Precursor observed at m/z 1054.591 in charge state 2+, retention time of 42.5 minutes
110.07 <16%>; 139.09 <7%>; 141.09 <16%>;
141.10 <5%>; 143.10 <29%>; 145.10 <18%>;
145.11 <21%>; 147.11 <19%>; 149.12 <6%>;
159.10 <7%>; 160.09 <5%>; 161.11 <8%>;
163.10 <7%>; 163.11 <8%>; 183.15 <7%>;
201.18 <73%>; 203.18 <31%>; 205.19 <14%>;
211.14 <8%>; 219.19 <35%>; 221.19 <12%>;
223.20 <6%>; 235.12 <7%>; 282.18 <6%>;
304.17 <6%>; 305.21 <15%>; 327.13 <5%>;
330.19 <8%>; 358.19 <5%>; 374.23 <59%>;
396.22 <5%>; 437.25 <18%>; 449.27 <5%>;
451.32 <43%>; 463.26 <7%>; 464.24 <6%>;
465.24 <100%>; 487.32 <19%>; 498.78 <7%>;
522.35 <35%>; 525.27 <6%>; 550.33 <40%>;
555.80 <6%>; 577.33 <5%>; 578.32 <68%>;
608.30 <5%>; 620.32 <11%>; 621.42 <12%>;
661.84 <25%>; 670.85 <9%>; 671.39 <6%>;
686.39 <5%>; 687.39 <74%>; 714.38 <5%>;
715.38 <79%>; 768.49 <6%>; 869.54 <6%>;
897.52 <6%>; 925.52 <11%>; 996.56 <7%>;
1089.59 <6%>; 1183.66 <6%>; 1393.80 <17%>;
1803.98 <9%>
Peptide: [+304.2054]-C[+57.0215]LHPLANETFVAK[+304.2054] [high]
Modified residues: an iTRAQ 8-plex tag on the N-terminus, carbamidomethylation on C1 and an iTRAQ 8-plex tag on K13
Protein: Four and a half LIM domains protein 1 (FHL1, Q13642)
Protein positions: 71-83
Species: Homo sapiens
Precursor neutral mass: 2107.167 Da
Marked peaks: 465.24 -> b1, 715.38 -> b3, 687.39 -> a3, 578.32 -> b2, 451.32 -> y1, 550.33 -> a2, 522.35 -> y2, 661.84 -> b9-H2O++, 437.25 -> a1, 1393.80 -> y10, 110.07 -> immonium H, 305.21 -> cleaved tag, 621.42 -> y3, 620.32 -> b8++, 925.52 -> b5, 670.85 -> b9++, 211.14 -> int. PL, 498.78 -> b6++, 183.15 -> int. PL-CO, 996.56 -> b6, 235.12 -> int. HP, 555.80 -> b7++, 525.27 -> int. PLANE, 768.49 -> y4, 869.54 -> y5, 897.52 -> a5, 1183.66 -> y8, 282.18 -> int. PLA, 396.22 -> int. PLAN

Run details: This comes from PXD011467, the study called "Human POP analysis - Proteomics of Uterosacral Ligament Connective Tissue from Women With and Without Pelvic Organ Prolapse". The origin of the sample is Homo sapiens. Sample details: material: uterosacral ligament connective tissue. Proteins were subjected to digestion with trypsin. MS/MS acquired on Q Exactive.